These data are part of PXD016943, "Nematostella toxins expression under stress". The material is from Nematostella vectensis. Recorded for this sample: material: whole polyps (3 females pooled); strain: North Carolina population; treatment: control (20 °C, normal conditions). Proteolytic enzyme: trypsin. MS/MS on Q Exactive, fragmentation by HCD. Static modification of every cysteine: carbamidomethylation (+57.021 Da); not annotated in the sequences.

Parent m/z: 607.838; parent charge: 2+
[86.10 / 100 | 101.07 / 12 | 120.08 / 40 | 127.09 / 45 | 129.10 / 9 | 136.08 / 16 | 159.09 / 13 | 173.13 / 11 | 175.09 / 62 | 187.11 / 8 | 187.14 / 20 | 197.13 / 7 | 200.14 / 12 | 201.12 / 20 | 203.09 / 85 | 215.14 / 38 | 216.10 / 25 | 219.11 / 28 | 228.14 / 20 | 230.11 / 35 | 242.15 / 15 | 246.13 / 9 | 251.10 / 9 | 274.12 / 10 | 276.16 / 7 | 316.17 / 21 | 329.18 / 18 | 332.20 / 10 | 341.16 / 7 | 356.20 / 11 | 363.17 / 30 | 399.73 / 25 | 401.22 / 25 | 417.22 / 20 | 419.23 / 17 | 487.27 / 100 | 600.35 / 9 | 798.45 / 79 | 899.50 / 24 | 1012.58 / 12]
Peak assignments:
- 487.27: y4+
- 600.35: y5+
- 798.45: y7+
- 399.73: y7++
- 899.50: y8+
- 1012.58: y9+
- 203.09: b2+
- 316.17: b3+
- 417.22: b4+
- 129.10: y1-H2O+
- 175.09: a2+
- 187.14: internal-LT-CO
- 197.13: internal-LT-H2O
- 215.14: internal-LT
- 341.16: internal-PGW
- 86.10: immonium L/I
- 159.09: immonium W
Candidates, best first:
1) AMLTPTIPGWK (prob. 99%)
Mods: none
Intensity explained: 59%
Bonds covered: 5 of 10
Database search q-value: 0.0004
Cleavage: one end was not made by the enzyme
Order not fixed by the main ion series: A1-M2, P5-T6, P8-K11